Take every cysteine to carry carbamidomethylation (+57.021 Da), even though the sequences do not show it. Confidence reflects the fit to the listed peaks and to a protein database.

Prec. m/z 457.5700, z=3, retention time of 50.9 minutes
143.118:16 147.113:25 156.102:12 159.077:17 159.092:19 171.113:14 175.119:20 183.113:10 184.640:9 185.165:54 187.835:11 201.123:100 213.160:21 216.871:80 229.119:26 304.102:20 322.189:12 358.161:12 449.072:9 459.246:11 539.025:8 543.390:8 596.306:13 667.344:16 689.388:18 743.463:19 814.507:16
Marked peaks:
175.119 → y1 +R
322.189 → y2 +F
459.246 → y3 +H
596.306 → y4 +H
667.344 → y5 +A
229.119 → b2 +DI
201.123 → a2
First choice: DIQAYLAHHFR (near certain, 99%)
Bonds covered: 6 of 10
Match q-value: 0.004
Protein's organism: Bos taurus
Observed mass: 1369.688 Da
Order taken from the database: D1-I2, Q3-L6

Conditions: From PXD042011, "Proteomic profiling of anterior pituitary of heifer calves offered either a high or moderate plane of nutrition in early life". Sample: Bos taurus. Conditions of this sample: material: anterior pituitary; time: 21 weeks of age. Proteins were cut into peptides with trypsin. These are HCD spectra acquired on Q Exactive HF.